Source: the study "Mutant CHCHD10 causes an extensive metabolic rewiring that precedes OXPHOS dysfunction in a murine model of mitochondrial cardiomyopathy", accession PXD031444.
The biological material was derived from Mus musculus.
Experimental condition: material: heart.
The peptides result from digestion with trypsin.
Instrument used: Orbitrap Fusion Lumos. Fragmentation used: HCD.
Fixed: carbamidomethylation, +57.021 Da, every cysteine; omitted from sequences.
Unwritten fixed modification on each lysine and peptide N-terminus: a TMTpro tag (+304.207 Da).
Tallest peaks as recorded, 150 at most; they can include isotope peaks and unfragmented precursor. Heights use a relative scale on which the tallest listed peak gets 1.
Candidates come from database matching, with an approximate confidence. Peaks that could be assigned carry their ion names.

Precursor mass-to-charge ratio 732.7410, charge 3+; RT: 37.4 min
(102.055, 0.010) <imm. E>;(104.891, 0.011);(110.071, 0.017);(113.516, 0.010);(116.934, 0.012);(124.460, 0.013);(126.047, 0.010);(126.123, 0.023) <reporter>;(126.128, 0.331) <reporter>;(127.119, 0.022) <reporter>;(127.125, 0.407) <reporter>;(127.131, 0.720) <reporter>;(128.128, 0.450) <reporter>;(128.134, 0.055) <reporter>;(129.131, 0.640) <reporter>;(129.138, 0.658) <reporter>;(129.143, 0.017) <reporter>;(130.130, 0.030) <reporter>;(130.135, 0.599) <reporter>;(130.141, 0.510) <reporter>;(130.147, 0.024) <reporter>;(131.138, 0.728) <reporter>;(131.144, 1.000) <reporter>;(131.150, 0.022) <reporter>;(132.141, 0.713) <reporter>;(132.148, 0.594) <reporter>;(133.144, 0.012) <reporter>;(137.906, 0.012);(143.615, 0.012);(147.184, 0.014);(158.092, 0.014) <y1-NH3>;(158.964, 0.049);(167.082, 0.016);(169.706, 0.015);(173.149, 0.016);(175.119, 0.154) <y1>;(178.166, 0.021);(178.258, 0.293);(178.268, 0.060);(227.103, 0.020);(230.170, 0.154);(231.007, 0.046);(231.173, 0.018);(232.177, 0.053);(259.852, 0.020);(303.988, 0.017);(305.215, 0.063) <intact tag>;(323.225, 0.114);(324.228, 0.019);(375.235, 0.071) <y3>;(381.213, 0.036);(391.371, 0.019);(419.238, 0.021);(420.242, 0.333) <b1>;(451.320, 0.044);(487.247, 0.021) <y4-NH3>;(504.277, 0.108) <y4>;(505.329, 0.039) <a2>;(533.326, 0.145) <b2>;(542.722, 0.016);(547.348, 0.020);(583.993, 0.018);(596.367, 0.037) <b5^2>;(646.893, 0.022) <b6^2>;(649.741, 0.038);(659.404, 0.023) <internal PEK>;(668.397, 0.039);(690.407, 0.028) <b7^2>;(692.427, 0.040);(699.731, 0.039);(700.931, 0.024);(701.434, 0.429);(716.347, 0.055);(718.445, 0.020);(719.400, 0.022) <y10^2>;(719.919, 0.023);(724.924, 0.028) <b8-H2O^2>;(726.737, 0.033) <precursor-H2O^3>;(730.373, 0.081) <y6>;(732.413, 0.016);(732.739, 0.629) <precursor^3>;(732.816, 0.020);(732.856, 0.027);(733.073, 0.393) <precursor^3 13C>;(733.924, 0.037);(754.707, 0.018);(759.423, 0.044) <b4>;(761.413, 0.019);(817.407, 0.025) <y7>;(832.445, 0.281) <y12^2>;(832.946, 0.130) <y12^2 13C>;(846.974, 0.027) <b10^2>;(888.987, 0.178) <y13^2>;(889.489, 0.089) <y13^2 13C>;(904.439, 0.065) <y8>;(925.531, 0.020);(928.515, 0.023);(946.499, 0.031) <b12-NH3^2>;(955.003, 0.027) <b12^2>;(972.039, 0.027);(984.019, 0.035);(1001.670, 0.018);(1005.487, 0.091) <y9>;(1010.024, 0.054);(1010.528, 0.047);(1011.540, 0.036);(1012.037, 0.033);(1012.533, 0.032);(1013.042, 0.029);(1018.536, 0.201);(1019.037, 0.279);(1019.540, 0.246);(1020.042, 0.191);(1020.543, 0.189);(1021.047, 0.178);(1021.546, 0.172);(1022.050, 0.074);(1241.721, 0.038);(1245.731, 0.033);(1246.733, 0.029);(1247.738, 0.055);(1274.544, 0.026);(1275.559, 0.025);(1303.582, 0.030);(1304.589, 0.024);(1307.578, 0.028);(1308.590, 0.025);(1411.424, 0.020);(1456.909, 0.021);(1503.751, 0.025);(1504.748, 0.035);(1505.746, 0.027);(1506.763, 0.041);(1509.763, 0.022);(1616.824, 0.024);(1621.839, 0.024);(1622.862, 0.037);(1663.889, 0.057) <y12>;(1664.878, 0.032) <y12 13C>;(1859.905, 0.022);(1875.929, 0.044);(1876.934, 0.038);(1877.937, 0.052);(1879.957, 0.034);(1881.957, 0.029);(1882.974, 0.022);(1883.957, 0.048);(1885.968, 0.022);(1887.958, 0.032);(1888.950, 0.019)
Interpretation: DIPEKTSSPEESIR
Probability: 99%
Competing matches: none
PTMs: only the fixed ones
Calculated monoisotopic mass: 2195.1931 Da
Precursor mass error: +3.7 ppm
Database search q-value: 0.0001
Protein's organism: Mus musculus
Measured neutral mass: 2195.201 Da